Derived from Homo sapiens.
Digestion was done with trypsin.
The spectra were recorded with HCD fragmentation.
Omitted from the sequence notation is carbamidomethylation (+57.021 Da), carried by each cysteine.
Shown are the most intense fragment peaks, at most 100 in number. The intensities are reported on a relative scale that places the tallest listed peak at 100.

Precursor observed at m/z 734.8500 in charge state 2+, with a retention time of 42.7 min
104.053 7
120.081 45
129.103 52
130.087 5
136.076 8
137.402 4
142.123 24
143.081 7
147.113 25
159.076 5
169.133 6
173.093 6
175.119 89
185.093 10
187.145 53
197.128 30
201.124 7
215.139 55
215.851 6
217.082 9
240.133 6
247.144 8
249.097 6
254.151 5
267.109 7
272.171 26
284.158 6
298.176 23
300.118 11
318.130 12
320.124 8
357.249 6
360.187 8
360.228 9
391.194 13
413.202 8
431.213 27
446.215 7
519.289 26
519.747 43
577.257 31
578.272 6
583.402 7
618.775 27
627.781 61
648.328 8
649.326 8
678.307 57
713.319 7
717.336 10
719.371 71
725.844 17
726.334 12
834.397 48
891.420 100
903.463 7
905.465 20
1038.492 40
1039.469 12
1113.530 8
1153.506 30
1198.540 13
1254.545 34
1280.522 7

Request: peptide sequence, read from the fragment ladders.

Precursor at m/z 734.8500 and 2+, hence neutral mass 1467.685 Da.

y fragments, read from the C-terminus, starting with one water and one proton (19.018):
y1 175.119: +156.101 = R
y3 391.194: +216.075 = a gap that fits D + T, or E + S (order open)
y4 519.289: +128.095 = K
y5 648.328: +129.039 = E
y6 719.371: +71.043 = A
y7 834.397: +115.026 = a gap consistent with D
y8 891.420: +57.023 = G
y9 1038.492: +147.072 = F
y10 1153.506: +115.014 = D
y11 1254.545: +101.039 = T
Step from the last y ion to MH+: 214.15 = a gap that fits L/I + T (order open)

Starting from a proton (1.007), the b series reads from the N-terminus:
b2 215.139: +214.132 = a gap that fits L/I + T (order open)
b4 431.213: +216.074 = a gap that fits D + T, or E + S (order open)
b5 578.272: +147.059 = F

These singly charged ions give only part of the sequence: (214.132 Da)TDFG(115.026 Da)AEK(216.075 Da)R.

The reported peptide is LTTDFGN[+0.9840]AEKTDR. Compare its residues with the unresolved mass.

Gap 214.132 -> LT (214.132)
Gap 115.026 -> N[+0.9840] (115.027)
Gap 216.075 -> TD (216.075)
Whole peptide: calculated 1467.684 Da, measured 1467.685.

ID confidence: 99%
Annotation:
m/z 175.119: y1
m/z 391.194: y3
m/z 519.289: y4
m/z 648.328: y5
m/z 719.371: y6
m/z 360.187: y6++
m/z 834.397: y7
m/z 891.420: y8
m/z 446.215: y8++
m/z 1038.492: y9
m/z 519.747: y9++
m/z 1153.506: y10
m/z 577.257: y10++
m/z 1254.545: y11
m/z 627.781: y11++
m/z 678.307: y12++
m/z 215.139: b2
m/z 431.213: b4
m/z 578.272: b5
m/z 618.775: y11-H2O++
m/z 197.128: b2-H2O
m/z 298.176: b3-H2O
m/z 413.202: b4-H2O
m/z 187.145: a2
m/z 725.844: prec-H2O++
m/z 726.334: prec-NH3++
m/z 217.082: internal TD
m/z 300.118: internal TTD-H2O
m/z 318.130: internal TTD
m/z 320.124: internal DFG
m/z 120.081: immonium F